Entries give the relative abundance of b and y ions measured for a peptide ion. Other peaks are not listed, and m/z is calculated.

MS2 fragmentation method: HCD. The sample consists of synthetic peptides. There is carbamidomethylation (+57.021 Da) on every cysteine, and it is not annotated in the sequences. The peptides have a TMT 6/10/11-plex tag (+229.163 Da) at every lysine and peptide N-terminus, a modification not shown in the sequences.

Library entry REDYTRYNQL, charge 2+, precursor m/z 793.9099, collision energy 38
794.416	100 y6,
630.341	15 b3,
957.479	12 y7,
793.404	9 b4,
664.333	6 b8++,
386.271	5 b1,
728.363	5 b9++,
525.780	4 b6++,
1201.548	3 y9,
515.314	2 b2,
607.312	2 b7++,
693.368	2 y5,
1072.506	2 y8,
894.452	1 b5

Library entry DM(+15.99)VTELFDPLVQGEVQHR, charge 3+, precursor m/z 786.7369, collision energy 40
821.391	100 b5,
853.427	89 y7,
725.369	76 y6,
952.496	71 y8,
175.119	68 y1,
1162.633	52 y10,
1196.571	51 b8,
934.475	48 b6,
539.305	26 y4,
591.301	26 b3,
492.233	24 b2,
345.197	23 b1,
1065.580	23 y9,
692.349	22 b4,
312.178	16 y2,
440.236	16 y3,
668.347	10 y5,
1081.544	7 b7,
1277.660	7 y11,
581.820	6 y10++

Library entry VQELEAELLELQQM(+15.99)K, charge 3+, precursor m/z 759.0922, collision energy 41
1028.546	100 b7,
828.466	73 b5,
586.340	46 b3,
899.504	44 b6,
376.276	43 y1,
699.424	42 b4,
1141.630	25 b8,
523.311	19 y2,
651.370	16 y3,
457.297	13 b2,
329.239	11 b1,
779.428	9 y4,
892.512	5 y5,
1254.714	3 b9,
1383.757	3 b10,
262.159	2 y2++,
1021.555	2 y6,
326.189	1 y3++

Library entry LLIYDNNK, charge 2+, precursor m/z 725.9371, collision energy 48
343.254	100 b1,
456.338	58 b2,
376.276	14 y1,
569.422	12 b3,
604.362	10 y3,
490.319	7 y2,
847.513	4 b5,
719.389	3 y4,
882.452	3 y5,
732.486	2 b4,
995.536	1 y6

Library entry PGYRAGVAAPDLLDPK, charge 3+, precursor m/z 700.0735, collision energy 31
473.328	100 y2,
813.446	78 b14++,
642.849	37 b11++,
699.391	14 b12++,
536.809	12 b9++,
588.355	12 y3,
376.276	11 y1,
755.933	10 b13++,
1072.610	8 b9,
1026.603	6 y7,
237.168	4 y2++,
501.290	4 b8++,
513.805	3 y7++,
585.335	2 b10++,
930.536	2 b7,
1001.573	2 b8,
1284.690	2 b11,
1397.774	2 b12,
1625.885	2 b14,
549.324	1 y8++,
886.499	1 y15++

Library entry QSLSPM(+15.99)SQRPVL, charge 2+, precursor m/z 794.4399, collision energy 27
630.832	100 b9++,
358.229	64 b1,
645.377	59 b4,
558.345	42 b3,
728.893	40 b11++,
445.261	24 b2,
943.503	24 y8,
328.223	23 y3,
1230.651	21 y11,
1030.535	19 y9,
612.383	10 y5,
484.324	7 y4,
976.497	6 b7,
231.170	5 y2

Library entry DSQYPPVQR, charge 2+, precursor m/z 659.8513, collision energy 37
723.351	100 b4,
560.288	81 b3,
974.505	50 y8,
596.352	49 y5,
175.119	43 y1,
345.197	30 b1,
759.415	15 y6,
432.229	14 b2,
1016.525	10 b7,
499.299	8 y4,
820.404	8 b5,
887.473	7 y7,
303.178	6 y2,
402.246	1 y3,
917.457	1 b6

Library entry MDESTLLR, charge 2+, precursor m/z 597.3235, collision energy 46
175.119	100 y1,
476.238	50 b2,
692.312	38 b4,
605.280	36 b3,
718.409	22 y6,
793.360	22 b5,
589.367	16 y5,
361.211	14 b1,
288.203	9 y2,
401.287	6 y3,
833.436	5 y7,
502.335	4 y4,
906.444	3 b6

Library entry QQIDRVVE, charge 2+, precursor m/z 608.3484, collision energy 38
435.753	100 b5++,
502.298	76 y4,
534.822	61 b7++,
714.398	55 b4,
485.288	48 b6++,
599.371	47 b3,
486.287	44 b2,
358.229	36 b1,
858.468	26 y7,
247.129	21 y2,
148.060	16 y1,
730.409	11 y6,
617.325	7 y5

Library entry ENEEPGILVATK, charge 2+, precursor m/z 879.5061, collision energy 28
731.341	100 b4,
1027.671	60 y8,
548.361	49 y3,
602.298	39 b3,
477.323	32 y2,
376.276	30 y1,
359.213	27 b1,
760.513	25 y5,
647.429	21 y4,
998.499	20 b7,
1111.583	14 b8,
1210.652	13 b9,
473.256	12 b2,
1156.714	11 y9,
885.415	9 b6,
1281.689	7 b10,
1399.799	5 y11,
828.394	4 b5,
873.597	4 y6,
930.619	4 y7,
1382.736	4 b11,
1285.756	3 y10,
514.339	2 y8++

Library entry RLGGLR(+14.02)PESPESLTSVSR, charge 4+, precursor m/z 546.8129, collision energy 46
549.299	100 y5,
448.251	80 y4,
175.119	59 y1,
718.415	44 b11++,
561.851	35 b8++,
479.279	30 b11+++,
749.415	30 y7,
361.219	28 y3,
262.151	27 y2,
374.903	27 b8+++,
761.931	19 b12++,
662.383	16 y6,
508.289	15 b12+++,
386.271	11 b1,
403.914	11 b9+++,
605.367	11 b9++,
193.639	9 b1++,
436.265	9 b10+++,
448.803	9 b6++,
878.458	9 y8,
726.482	7 b5,
307.203	5 b4++,
299.538	4 b6+++,
363.745	4 b5++,
497.330	4 b7++,
975.511	4 y9,
331.889	3 b7+++,
613.398	3 b4,
653.893	3 b10++,
818.473	3 b13++,
1288.638	3 y12

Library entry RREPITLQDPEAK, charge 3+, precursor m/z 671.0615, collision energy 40
673.408	100 y4,
669.888	61 b9++,
447.313	40 y2,
376.276	29 y1,
670.885	25 y10++,
576.355	17 y3,
612.375	15 b8++,
271.690	13 b2++,
548.345	9 b7++,
337.208	8 y4++,
542.372	8 b2,
788.435	7 y5,
386.271	6 b1,
441.280	4 b5++,
491.803	4 b6++,
336.211	3 b3++,
384.738	3 b4++,
916.494	3 y6,
1130.625	2 y8